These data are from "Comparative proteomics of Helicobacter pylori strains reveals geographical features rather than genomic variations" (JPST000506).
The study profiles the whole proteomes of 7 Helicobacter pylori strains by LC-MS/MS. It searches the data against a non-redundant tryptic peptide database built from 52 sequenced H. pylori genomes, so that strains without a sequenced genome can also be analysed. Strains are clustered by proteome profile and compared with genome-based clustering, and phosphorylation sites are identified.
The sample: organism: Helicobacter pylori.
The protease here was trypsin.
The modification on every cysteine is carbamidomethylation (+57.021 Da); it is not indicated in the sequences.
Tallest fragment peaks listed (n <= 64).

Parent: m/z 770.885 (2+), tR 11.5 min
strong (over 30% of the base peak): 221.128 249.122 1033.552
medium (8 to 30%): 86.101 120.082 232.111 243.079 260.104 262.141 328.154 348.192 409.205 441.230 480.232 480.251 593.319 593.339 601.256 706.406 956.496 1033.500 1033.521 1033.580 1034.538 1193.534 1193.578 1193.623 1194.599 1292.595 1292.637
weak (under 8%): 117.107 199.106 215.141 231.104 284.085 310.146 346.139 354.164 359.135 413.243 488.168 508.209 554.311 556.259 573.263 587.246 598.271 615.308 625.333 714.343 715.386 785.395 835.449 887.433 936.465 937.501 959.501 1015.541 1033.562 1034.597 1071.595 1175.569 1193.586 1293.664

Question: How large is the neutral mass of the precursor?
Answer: 1539.755 Da [(m/z − 1.00728) × 2].

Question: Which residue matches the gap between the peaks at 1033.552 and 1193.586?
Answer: Taking the difference yields 160.034, in agreement with cysteine (C) with carbamidomethylation, residue mass 160.031.

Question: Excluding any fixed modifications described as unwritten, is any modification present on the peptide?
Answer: No, none to report.

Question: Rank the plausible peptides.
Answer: TFVCPTEIIAFDK
P(correct): 0.99
Other contenders: none close

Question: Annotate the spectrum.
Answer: imm(F) = 120.082 | int PT = 199.106 | a2+ = 221.128 | int VC-CO = 232.111 | b2+ = 249.122 | int VC = 260.104 | y2+ = 262.141 | b3+ = 348.192 | int CPT = 359.135 | y3+ = 409.205 | int PTEI = 441.230 | y4+ = 480.251 | y5+ = 593.339 | y6+ = 706.406 | y7+ = 835.449 | y9-H2O+ = 1015.541 | y9+ = 1033.552 | y10-H2O+ = 1175.569 | y10+ = 1193.586 | y11+ = 1292.637

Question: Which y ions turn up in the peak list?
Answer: y2, y3, y4, y5, y6, y7, y9, y10 and y11.